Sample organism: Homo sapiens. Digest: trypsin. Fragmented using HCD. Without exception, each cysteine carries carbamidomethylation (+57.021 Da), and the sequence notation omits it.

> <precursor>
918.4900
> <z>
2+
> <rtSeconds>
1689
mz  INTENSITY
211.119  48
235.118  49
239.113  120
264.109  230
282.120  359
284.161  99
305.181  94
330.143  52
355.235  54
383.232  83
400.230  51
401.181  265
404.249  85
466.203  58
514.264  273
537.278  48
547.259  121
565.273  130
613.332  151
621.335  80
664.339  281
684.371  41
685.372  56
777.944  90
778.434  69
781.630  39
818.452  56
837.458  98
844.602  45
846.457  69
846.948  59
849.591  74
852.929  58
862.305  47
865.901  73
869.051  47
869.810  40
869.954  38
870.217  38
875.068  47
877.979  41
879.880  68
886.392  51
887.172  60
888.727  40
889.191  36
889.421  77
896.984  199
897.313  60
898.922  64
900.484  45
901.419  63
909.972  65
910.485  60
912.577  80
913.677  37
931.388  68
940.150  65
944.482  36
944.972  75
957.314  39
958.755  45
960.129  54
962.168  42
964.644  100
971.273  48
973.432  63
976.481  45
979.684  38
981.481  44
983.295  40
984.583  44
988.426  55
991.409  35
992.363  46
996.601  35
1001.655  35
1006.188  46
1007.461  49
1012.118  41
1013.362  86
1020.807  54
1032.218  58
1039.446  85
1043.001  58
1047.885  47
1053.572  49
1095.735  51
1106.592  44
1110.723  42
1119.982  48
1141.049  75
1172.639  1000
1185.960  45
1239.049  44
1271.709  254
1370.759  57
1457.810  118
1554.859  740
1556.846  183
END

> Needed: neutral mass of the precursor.
Subtract 1.00728 from the m/z and multiply the result by 2: 1834.965 Da.

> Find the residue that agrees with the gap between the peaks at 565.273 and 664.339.
That is a gap of 99.066, so it matches valine (V) (residue mass 99.068).

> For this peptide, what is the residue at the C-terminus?
Arginine (R).

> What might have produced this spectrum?
1. (+43.01)-THPSVVPGSIAFSLPQR (very strong)

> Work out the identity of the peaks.
  235.118 int HP
  264.109 b2-H2O
  282.120 b2
  284.161 int PSV
  383.232 int PSVV
  400.230 y3
  466.203 b4
  537.278 a5
  547.259 b5-H2O
  565.273 b5
  664.339 b6
  818.452 y7
  837.458 y16-H2O^2
  846.457 y16^2
  909.972 prec-NH3^2
  1172.639 y11
  1271.709 y12
  1457.810 y14
  1554.859 y15

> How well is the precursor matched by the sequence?
Taking 918.4918 as the calculated m/z, the error equals -1.9 ppm.

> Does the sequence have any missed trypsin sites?
The peptide contains none.

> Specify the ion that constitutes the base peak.
The annotation at m/z 1172.639 is y11, which stands for the last 11 residues (PGSIAFSLPQR), charge 1+.

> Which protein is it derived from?
Vesicle-fusing ATPase (NSF, P46459), residues 51 to 67.